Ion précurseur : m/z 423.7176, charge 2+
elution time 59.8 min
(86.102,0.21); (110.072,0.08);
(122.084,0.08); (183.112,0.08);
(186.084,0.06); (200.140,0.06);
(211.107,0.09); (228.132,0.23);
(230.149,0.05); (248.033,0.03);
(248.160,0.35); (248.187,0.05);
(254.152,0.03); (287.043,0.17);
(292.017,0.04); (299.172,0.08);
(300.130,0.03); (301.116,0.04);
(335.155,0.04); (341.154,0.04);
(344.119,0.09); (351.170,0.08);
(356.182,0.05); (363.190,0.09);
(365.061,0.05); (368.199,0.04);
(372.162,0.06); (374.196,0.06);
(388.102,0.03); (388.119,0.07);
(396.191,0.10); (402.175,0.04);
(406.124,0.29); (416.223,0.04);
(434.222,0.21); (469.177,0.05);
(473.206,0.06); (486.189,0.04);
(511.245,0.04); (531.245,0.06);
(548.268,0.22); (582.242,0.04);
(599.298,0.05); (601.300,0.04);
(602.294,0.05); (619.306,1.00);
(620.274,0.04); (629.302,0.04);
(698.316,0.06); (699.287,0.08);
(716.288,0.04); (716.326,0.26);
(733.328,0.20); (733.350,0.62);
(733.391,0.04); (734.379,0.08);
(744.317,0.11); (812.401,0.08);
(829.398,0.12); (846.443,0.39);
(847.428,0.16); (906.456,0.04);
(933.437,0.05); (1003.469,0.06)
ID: LNANADTK
Est. probability: 99%
Theoretical neutral mass: 845.4243 Da
Backbone bonds with an ion: 6 of 7
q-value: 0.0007
Observed mass: 845.421 Da
Residues the ladder does not order: T7-K8
Explained peaks:
200.140 → a2+
211.107 → b2-NH3+
228.132 → b2+
230.149 → y2-H2O+
248.160 → y2+
299.172 → b3+
300.130 → int. NAN
301.116 → int. NAD
363.190 → y3+
396.191 → b4-NH3+
434.222 → y4+
531.245 → y5-NH3+
548.268 → y5+
582.242 → b6-NH3+
601.300 → y6-H2O+
619.306 → y6+
716.326 → y7-NH3+
733.350 → y7+

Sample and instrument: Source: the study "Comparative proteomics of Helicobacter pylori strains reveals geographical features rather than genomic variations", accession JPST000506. Sample conditions: organism: Helicobacter pylori. Protease used: trypsin.